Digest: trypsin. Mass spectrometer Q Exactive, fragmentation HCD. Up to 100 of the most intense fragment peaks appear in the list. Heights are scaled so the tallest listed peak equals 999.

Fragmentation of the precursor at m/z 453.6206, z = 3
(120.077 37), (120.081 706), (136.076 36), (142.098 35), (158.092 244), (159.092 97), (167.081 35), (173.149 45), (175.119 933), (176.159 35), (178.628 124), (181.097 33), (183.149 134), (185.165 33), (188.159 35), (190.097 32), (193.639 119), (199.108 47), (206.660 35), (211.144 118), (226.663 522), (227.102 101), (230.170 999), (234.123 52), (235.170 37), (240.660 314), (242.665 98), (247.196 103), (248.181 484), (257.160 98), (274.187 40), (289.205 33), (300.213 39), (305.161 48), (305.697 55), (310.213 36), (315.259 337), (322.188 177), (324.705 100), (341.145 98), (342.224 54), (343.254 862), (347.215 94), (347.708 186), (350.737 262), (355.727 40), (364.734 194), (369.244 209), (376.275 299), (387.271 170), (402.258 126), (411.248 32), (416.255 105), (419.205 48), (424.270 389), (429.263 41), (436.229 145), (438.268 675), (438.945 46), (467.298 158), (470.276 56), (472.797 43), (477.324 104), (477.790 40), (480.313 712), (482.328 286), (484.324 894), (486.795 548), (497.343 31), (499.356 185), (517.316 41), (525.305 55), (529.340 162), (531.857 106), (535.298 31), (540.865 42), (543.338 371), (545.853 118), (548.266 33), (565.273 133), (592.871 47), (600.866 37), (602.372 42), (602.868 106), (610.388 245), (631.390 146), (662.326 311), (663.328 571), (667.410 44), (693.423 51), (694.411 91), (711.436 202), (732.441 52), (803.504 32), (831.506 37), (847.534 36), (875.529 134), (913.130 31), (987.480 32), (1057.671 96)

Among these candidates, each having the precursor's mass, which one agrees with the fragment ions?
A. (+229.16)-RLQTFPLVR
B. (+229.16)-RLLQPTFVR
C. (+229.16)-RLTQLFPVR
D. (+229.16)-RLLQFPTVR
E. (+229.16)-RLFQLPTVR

The answer is (+229.16)-RLQTFPLVR, option A.

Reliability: 99%
Ion assignments: 120.08 = imm(F), 158.09 = y1-17, 175.12 = y1, 193.64 = b1^2, 230.17 = cleaved tag, 242.67 = y4^2, 257.16 = y2-17, 274.19 = y2, 305.70 = b3-17^2, 310.21 = PLV internal, 355.73 = b4-18^2, 364.73 = b4^2, 387.27 = y3, 429.26 = b5-18^2, 438.27 = b5^2, 467.30 = y4-17, 477.79 = b6-18^2, 482.33 = b2-17, 484.32 = y4, 486.80 = b6^2, 499.36 = b2, 543.34 = b7^2, 592.87 = b8^2, 610.39 = b3-17, 631.39 = y5, 711.44 = b4-17, 732.44 = y6, 847.53 = a5, 875.53 = b5
Probable second peptide in the scan: (+229.16)-LHVDPENFR/3 at m/z 452.58, with 322.19 = y2, 436.23 = y3, 480.31 = b2, 565.27 = y4, 662.33 = y5, 694.41 = b4